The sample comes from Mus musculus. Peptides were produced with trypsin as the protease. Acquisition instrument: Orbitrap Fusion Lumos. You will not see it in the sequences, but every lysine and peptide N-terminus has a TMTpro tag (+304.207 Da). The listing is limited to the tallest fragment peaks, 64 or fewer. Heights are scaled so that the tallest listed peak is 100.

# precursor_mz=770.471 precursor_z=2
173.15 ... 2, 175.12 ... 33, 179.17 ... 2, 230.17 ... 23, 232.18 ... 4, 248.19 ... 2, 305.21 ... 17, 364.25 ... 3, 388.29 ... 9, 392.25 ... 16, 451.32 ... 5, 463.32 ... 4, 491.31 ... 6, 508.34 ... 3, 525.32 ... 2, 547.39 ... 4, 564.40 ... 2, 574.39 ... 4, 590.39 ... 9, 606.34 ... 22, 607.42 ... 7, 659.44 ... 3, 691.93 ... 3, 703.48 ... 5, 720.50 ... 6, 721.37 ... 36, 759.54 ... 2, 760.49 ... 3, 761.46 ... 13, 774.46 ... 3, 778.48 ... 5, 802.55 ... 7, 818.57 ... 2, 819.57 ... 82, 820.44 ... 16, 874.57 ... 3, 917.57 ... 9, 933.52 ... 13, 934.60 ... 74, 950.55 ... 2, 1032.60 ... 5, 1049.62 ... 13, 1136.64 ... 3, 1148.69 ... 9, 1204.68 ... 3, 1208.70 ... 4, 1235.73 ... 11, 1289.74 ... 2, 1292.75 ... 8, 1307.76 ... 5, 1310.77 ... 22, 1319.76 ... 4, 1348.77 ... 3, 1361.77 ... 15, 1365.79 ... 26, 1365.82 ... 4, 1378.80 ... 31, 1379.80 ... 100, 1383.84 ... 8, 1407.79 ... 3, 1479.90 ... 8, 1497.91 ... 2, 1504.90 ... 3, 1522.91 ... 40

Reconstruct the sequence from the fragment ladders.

Precursor neutral mass is 1538.927 Da (m/z 770.471, charge state 2+).

y ladder, read from the C-terminal end, beginning with water plus a proton (19.018):
y1 175.12: +156.10 = R
y2 607.42: +432.30 = K(+304.21)
y3 720.50: +113.08 = L/I
y4 819.57: +99.07 = V
y5 934.60: +115.03 = D
y6 1049.62: +115.02 = D
y7 1148.69: +99.07 = V
What remains between the final y ion and the whole peptide (MH+)? 391.24 = S with the terminal +304.21

Reading the b ions from the N-terminus, with a proton (1.007) as the start:
b1 392.25: +391.24 = S with the terminal +304.21
b2 491.31: +99.06 = V
b3 606.34: +115.03 = D
b4 721.37: +115.03 = D
b5 820.44: +99.07 = V
b6 933.52: +113.08 = L/I
b7 1365.82: +432.30 = K(+304.21)
From the last b ion up to MH+ less water: 156.10 = R

This spectrum was matched to SVDDVIKR, which has a computed mass of 1538.928 Da. The ladders do not distinguish L from I.

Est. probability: 99%
Peak annotations:
819.57 → y4
934.60 → y5
721.37 → b4
175.12 → y1
606.34 → b3
305.21 → intact tag
392.25 → b1
820.44 → b5
1049.62 → y6
761.46 → p-18^2
933.52 → b6
1148.69 → y7
590.39 → y2-17
917.57 → y5-17
607.42 → y2
802.55 → y4-17
720.50 → y3
491.31 → b2
1032.60 → y6-17
703.48 → y3-17
1365.82 → b7
463.32 → a2
364.25 → a1
760.49 → DVIK internal
525.32 → y6^2